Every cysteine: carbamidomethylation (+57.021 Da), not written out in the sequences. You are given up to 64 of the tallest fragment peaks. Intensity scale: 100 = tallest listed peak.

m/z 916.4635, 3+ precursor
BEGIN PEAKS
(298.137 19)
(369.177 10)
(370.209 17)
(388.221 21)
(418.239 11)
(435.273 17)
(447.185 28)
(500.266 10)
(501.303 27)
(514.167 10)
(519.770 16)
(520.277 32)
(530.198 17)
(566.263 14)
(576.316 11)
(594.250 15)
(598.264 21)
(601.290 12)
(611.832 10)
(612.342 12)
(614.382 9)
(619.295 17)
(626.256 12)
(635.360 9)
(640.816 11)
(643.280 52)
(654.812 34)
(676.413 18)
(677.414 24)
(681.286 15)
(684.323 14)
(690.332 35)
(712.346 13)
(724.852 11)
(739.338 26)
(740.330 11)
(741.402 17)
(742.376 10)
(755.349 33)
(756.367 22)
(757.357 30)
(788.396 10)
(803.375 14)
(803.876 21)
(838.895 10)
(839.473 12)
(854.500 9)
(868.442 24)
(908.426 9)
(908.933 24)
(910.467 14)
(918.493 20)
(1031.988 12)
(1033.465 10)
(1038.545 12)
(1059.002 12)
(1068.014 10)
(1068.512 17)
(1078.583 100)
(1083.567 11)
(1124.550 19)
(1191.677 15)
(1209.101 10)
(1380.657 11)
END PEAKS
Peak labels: 388.22 y4, 501.30 y5 +I, 614.38 y6 +L, 619.30 b10^2, 654.81 b11^2 +A, 690.33 b12^2 +A, 803.38 b14^2 +PE, 838.90 b15^2 +A, 1031.99 b19^2, 1209.10 b23^2, 370.21 y4-H2O, 601.29 b5-NH3, 908.93 b17-H2O^2, 1059.00 b20-NH3^2, 910.47 precursor-H2O^3, 298.14 internal-APE, 369.18 internal-AAPE, 803.88 b14^2 iso1
Candidate peptides:
1. YLNNIKDNFDAAPEAASVEALIGLAQ, high
PTMs: none
Elemental formula: C122H191N31O41
Monoisotopic mass: 2746.3814 Da
Precursor mass error: -4.6 ppm
Bond coverage: 10 of 25
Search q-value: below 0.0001
Measured neutral mass: 2746.369 Da

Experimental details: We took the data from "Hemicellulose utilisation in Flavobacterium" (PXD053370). Taxon: Flavobacterium sp. F52. Protease: trypsin. Instrument | Orbitrap Fusion.